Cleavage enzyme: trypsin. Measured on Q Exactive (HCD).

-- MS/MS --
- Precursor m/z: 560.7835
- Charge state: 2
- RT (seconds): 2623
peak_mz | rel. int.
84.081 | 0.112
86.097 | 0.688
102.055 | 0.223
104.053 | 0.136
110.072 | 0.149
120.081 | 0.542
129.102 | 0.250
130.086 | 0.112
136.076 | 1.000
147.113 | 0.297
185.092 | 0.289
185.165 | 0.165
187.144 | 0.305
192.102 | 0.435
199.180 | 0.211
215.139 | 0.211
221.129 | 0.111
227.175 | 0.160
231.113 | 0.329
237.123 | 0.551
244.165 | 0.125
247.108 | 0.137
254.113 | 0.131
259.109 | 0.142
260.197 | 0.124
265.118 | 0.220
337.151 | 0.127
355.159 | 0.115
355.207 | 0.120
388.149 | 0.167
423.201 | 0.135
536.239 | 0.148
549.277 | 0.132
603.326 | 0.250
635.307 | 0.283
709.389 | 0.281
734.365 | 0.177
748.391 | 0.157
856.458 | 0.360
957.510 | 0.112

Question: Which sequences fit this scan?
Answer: [Acetyl]-AASTIVMEEK (prob. 0.95)

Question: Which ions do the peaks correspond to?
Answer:
86.097 L/I immonium
147.113 y1
185.092 b2
635.307 y5
129.102 y1-H2O
102.055 E immonium
748.391 y6
536.239 y4
104.053 M immonium
254.113 b3-H2O
355.159 b4-H2O
84.081 K-NH3 immonium
130.086 y1-NH3

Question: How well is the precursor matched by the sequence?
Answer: By calculation the m/z is 560.7814, which means an error of +3.8 ppm.

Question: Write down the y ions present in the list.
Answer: y1, y4, y5 and y6.

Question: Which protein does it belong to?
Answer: 18 kDa Sin3-associated polypeptide (PSYICH_LOCUS9394, A0A9P0CVM8), residues 2 to 11.

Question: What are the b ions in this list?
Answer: b2.